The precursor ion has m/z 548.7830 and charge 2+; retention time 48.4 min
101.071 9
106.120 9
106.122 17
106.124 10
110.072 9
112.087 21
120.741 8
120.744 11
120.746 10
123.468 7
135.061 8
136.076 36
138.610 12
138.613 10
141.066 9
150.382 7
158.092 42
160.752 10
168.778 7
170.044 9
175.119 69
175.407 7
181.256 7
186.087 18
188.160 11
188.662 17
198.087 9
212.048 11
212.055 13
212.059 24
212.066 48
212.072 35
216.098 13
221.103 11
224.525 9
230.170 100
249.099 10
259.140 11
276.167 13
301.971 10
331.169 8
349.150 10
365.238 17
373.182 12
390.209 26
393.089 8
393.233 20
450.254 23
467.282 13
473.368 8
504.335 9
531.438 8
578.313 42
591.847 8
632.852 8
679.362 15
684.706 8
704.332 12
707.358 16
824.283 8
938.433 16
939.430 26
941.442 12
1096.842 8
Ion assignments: y1 (175.119), y2 (276.167), y3 (390.209), y6 (704.332), b1 (393.233), b2 (450.254), b3 (578.313), b4 (707.358), y1-NH3 (158.092), y2-NH3 (259.140), y3-NH3 (373.182), a1 (365.238), a4 (679.362), Imm-Q (101.071), Imm-R-NH3 (112.087), Imm-Y (136.076), cleaved tag (230.170)
Top candidate: [+229.1629]-YGQENTR - very strong
Mods: a TMT 6/10/11-plex tag on the N-terminus
Chemical formula: C43[13C]4H74N13[15N]O16
Theoretical neutral mass: 1095.5512 Da
Error: +0.2 ppm
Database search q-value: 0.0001
Protein match: Acinus, isoform A (Acn, Q9VJ12)
Location: 540-546
Organism: Drosophila melanogaster
Measured neutral mass: 1095.551 Da
Residues the ladder does not order: none

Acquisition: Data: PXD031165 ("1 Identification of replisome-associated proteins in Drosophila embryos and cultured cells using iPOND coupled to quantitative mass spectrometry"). Taxonomy: Drosophila melanogaster. Protein digestion was performed with trypsin. Fragmentation | HCD.